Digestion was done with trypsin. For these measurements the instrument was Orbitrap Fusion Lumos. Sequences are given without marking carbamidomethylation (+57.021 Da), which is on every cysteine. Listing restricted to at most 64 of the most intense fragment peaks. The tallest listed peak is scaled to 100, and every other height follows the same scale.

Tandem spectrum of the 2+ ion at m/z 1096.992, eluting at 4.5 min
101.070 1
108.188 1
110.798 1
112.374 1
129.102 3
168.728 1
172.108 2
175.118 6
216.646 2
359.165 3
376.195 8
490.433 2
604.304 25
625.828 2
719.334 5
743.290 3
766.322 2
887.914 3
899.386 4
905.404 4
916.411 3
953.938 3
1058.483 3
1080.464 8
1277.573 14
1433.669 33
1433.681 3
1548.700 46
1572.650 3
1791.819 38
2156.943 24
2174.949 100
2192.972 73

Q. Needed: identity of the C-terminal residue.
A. Arginine (R)

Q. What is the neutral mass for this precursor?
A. Mass (neutral) 2191.969 Da, computed as (m/z − 1.00728) × 2.

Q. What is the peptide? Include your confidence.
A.
#1 QASDKDDRPFQGEDVENSR [0.99]

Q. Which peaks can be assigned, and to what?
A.
175.118: y1 +R
376.195: y3 +NS
604.304: y5 +VE
719.334: y6 +D
905.404: y8 +GE
1277.573: y11 +PFQ
1433.681: y12 +R
1548.700: y13 +D
1791.819: y15 +KD
953.938: y16^2 +D
916.411: b8
359.165: y3-NH3
887.914: y15-NH3^2
743.290: b7-NH3
899.386: b8-NH3
1572.650: b14-NH3
101.070: a1
172.108: a2
2192.972: parent

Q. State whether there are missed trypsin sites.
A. Cleavage was missed after K5, for a total of 1.

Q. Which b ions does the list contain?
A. b8.

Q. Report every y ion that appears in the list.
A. y1, y3, y5, y6, y8, y11, y12, y13, y15 and y16.

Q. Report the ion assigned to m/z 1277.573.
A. m/z 1277.573 = y11; the last 11 residues (PFQGEDVENSR), charge 1+.